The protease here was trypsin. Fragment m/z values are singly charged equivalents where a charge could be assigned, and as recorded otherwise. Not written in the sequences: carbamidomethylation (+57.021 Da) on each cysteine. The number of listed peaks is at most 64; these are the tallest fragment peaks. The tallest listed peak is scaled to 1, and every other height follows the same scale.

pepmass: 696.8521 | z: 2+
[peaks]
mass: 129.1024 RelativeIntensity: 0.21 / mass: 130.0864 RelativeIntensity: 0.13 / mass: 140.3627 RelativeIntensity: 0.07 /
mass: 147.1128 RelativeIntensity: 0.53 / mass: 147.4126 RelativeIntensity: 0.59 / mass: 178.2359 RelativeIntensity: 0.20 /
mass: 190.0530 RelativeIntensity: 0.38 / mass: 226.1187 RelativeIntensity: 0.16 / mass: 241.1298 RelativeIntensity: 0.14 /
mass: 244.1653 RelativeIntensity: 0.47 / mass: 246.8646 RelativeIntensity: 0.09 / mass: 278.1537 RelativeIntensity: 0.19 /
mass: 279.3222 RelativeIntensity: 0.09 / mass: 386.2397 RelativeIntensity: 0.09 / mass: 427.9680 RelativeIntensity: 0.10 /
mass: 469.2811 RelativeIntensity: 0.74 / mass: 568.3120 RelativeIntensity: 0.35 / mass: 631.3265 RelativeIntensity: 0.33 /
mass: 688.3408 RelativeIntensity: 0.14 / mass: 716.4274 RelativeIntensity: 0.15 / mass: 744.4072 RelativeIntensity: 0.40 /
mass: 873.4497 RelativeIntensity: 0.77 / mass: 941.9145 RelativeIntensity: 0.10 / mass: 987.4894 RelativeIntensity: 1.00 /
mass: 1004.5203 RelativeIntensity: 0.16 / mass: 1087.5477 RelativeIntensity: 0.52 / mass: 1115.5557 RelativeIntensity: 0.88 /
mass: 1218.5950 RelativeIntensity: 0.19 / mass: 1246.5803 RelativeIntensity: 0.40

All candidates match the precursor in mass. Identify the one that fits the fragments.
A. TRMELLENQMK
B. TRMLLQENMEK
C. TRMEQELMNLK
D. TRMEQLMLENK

Answer: A, TRMELLENQMK.

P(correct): 99%
Fragment matches:
129.1024 → y(1)-H2O
130.0864 → y(1)-NH3
147.1128 → y(1)
241.1298 → b(2)-NH3
278.1537 → y(2)
631.3265 → b(5)
688.3408 → p-NH3^2+
744.4072 → b(6)
873.4497 → b(7)
987.4894 → b(8)
1004.5203 → y(8)
1115.5557 → b(9)
1218.5950 → a(10)
1246.5803 → b(10)